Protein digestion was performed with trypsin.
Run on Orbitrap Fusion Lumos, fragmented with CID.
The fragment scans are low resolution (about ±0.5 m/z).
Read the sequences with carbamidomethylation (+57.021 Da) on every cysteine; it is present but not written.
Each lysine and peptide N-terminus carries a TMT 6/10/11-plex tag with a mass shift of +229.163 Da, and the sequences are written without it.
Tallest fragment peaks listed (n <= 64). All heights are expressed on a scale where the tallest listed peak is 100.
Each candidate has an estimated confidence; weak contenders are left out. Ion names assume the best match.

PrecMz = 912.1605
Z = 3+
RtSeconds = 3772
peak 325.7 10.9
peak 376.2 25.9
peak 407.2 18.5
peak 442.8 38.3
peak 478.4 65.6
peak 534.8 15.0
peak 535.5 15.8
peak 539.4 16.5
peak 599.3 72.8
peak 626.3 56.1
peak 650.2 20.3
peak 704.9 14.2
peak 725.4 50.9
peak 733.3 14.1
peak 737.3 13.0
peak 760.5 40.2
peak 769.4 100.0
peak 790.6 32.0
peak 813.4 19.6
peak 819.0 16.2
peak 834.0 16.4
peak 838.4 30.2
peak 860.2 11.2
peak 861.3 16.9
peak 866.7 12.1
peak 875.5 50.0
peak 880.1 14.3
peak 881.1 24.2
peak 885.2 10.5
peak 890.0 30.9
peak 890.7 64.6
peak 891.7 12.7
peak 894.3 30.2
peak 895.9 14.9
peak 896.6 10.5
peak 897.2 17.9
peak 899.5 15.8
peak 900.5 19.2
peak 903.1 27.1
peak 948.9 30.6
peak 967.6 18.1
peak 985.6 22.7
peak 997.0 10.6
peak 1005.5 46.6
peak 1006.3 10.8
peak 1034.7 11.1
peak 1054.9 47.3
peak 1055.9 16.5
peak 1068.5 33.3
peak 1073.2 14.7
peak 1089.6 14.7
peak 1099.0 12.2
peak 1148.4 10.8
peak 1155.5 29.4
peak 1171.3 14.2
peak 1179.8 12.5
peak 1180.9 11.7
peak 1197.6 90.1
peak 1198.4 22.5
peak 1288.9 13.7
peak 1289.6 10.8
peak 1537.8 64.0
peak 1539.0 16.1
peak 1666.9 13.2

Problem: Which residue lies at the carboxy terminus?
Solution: K, that is, lysine.

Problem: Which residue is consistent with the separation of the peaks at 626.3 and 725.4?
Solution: The match is valine (V): gap 99.1, residue mass 99.1.

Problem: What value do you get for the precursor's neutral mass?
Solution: The value is 2733.460 Da, the product of (m/z − 1.00728) and 3.

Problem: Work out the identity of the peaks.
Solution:
376.2  y1
539.4  y2
626.3  y3
725.4  y4
838.4  y5
985.6  y6
1155.5  y8
1537.8  y12
769.4  y12^2
1666.9  y13
834.0  y13^2
890.7  y14^2
650.2  b4
325.7  b4^2
813.4  b5
407.2  b5^2
442.8  b6^2
478.4  b7^2
1068.5  b8
534.8  b8^2
1197.6  b9
599.3  b9^2
704.9  b11^2
733.3  b12^2
790.6  b13^2
819.0  b14^2
875.5  b15^2
948.9  b16^2
1005.5  b17^2
1054.9  b18^2
1099.0  b19^2
760.5  y12-H2O^2
1089.6  b19-H2O^2
1171.3  b20-H2O^2
1198.4  b9+i
1539.0  y12+i

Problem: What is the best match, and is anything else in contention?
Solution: SVPHYAAIEPNGNGLM(ox)IVSYK (99%)

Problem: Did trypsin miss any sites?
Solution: No missed cleavages.

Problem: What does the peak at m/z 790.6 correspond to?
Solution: That peak, m/z 790.6, is b13^2: the first 13 residues (SVPHYAAIEPNGN), charge 2+.

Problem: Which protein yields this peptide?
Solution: NudC domain-containing protein 1 (Nudcd1, Q6PIP5), residues 228 to 248.